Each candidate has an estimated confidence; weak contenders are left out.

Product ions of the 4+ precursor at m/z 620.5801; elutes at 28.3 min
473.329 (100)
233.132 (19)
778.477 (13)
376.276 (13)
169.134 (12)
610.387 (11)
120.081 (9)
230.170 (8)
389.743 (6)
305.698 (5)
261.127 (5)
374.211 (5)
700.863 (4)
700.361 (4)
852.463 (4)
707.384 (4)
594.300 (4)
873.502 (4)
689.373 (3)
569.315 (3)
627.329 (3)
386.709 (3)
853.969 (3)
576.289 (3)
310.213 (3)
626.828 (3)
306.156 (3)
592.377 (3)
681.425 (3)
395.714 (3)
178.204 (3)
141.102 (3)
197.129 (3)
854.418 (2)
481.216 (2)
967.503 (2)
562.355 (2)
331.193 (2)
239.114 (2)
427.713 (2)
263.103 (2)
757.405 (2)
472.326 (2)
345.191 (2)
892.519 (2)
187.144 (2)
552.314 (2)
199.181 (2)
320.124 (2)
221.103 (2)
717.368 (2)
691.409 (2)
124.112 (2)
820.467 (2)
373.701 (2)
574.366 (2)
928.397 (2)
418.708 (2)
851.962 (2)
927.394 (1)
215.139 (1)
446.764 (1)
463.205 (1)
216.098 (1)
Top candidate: M[+15.9949]LINQHTLIFDGSTNPAHPK[+229.1629]
Probability correct: 0.99
Modified residues: oxidation on M1 and a TMT 6/10/11-plex tag on K20; Elemental formula: C107[13C]4H176N29[15N]O32S; Error: +0.8 ppm; Matched intensity: 78%; Cleavages seen: 13 of 19; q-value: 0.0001; Protein: [Pyruvate dehydrogenase (acetyl-transferring)] kinase isozyme 2, mitochondrial (Pdk2, Q9JK42); Protein positions: 167-186; Precursor neutral mass: 2478.291 Da; Order not fixed by the main ion series: M1-L2, N4-T7, I9-F10, S13-T14
Peak identities:
m/z 376.276: y1
m/z 473.329: y2
m/z 610.387: y3
m/z 305.698: y3 2+
m/z 681.425: y4
m/z 778.477: y5
m/z 389.743: y5 2+
m/z 892.519: y6
m/z 446.764: y6 2+
m/z 569.315: y9 2+
m/z 626.828: y10 2+
m/z 261.127: b2
m/z 374.211: b3
m/z 854.418: b7
m/z 427.713: b7 2+
m/z 967.503: b8
m/z 700.361: b12 2+
m/z 592.377: y3-H2O
m/z 197.129: b2-CH4SO
m/z 310.213: b3-CH4SO
m/z 552.314: b5-CH4SO
m/z 689.373: b6-CH4SO
m/z 418.708: b7-H2O 2+
m/z 233.132: a2
m/z 187.144: internal TL-CO
m/z 215.139: internal TL
m/z 216.098: internal TN
m/z 221.103: internal HT-H2O
m/z 239.114: internal HT
m/z 263.103: internal FD
m/z 306.156: internal PAH
m/z 320.124: internal FDG
m/z 481.216: internal NQHT
m/z 120.081: immonium F
m/z 230.170: tag ion
m/z 627.329: y10 2+ 13C
m/z 700.863: b12 2+ 13C

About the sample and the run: The specimen is from Mus musculus. Sample details: run type: fraction series; material: liver; genotype: Hlcs floxed; time: 24 h fasted; tmt mix: eGFP-injected control and iCre-injected Hlcs liver knockout; fraction: 1. The proteins were cleaved with trypsin. These are HCD spectra acquired on Orbitrap Fusion Lumos.